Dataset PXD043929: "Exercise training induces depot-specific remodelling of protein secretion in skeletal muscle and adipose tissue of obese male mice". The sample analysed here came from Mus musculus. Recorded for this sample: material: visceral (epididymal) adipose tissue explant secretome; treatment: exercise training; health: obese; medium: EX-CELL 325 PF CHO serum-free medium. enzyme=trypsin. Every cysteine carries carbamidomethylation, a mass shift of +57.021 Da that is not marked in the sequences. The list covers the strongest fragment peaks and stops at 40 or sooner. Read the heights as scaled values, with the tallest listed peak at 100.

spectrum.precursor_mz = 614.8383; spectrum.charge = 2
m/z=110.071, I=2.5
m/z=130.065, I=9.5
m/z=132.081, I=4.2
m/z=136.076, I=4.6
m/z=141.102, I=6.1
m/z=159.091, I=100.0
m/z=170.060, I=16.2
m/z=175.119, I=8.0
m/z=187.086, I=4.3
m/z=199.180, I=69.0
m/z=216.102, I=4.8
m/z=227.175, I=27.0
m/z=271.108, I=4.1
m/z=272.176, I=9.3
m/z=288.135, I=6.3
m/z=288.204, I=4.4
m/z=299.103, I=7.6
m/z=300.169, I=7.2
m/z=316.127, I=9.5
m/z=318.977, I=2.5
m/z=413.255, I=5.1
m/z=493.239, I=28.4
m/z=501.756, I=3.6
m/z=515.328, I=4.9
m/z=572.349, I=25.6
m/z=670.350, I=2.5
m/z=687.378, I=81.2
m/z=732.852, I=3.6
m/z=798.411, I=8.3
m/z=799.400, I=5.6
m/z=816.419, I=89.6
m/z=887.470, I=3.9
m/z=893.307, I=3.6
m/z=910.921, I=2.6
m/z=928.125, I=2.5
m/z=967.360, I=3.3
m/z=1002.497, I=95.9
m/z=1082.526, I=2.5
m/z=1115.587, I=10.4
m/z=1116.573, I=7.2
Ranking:
1) LLWEN[+0.9840]GNLLR [99%]
Theoretical neutral mass: 1227.6612 Da
Matched intensity: 86%
Protein match: Complement C3 (C3, P01027)
Protein's organism: Mus musculus
Peak labels: 159.091 imm W | 175.119 y1+ | 199.180 a2+ | 227.175 b2+ | 272.176 internal LW-CO | 288.135 internal WE-CO | 288.204 y2+ | 300.169 internal LW | 316.127 internal WE | 413.255 b3+ | 493.239 y8-NH3++ | 501.756 y8++ | 515.328 y4+ | 572.349 y5+ | 670.350 y6-NH3+ | 687.378 y6+ | 798.411 y7-H2O+ | 799.400 y7-NH3+ | 816.419 y7+ | 1002.497 y8+ | 1115.587 y9+